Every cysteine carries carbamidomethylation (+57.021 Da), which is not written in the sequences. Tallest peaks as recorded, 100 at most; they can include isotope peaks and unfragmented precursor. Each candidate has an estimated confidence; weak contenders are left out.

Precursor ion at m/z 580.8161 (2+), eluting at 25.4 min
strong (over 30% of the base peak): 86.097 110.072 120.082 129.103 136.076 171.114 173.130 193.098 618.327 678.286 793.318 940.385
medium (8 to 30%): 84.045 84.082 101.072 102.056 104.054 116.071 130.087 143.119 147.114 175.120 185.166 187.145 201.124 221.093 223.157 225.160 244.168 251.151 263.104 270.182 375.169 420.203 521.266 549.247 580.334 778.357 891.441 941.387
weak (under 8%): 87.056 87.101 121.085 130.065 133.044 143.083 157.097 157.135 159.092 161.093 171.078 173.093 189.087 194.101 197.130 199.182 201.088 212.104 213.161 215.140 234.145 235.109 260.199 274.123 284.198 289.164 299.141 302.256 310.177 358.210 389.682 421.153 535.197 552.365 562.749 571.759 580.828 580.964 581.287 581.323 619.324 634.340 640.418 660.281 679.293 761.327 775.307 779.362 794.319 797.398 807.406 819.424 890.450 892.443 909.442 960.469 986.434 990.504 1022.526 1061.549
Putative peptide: VAVLCPYNPK (prob. 0.99)
Mods: only the fixed ones; Theoretical neutral mass: 1159.6060 Da; Error: +10.1 ppm; Matched intensity: 39%; Cleavages seen: 8 of 9; Source protein: Polymeric immunoglobulin receptor (PIGR, A0A9L0T780); Location: 466-475; Protein's organism: Equus caballus; Measured neutral mass: 1159.618 Da; Cleavage: one end was not made by the enzyme; Stretches of unproven order: P6-Y7
Identified fragments:
y1: 147.11
y2: 244.17
y3: 358.21
y5: 618.33
y6: 778.36
y6^2+: 389.68
y7: 891.44
y8: 990.50
y9: 1061.55
b2: 171.11
b3: 270.18
y1-18: 129.10
y1-17: 130.09
y6-17: 761.33
a2: 143.12
AVL internal: 284.20
PYN internal: 375.17
CPY internal: 421.15
CPYN internal: 535.20
K-17 immonium: 84.08
L/I immonium: 86.10
N immonium: 87.06
C(cam) immonium: 133.04
Y immonium: 136.08
L/I immonium iso1: 87.10
y6 iso1: 779.36
y7 iso1: 892.44

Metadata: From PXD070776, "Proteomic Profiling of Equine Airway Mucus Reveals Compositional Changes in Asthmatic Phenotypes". The sample analysed here came from Equus caballus. Experimental condition: material: airway mucus from bronchoalveolar lavage fluid; extract: Alcian Blue precipitated mucus pellet, FASP tryptic digest. Peptides were generated by digestion with trypsin. Instrument: Q Exactive HF; fragmentation: HCD.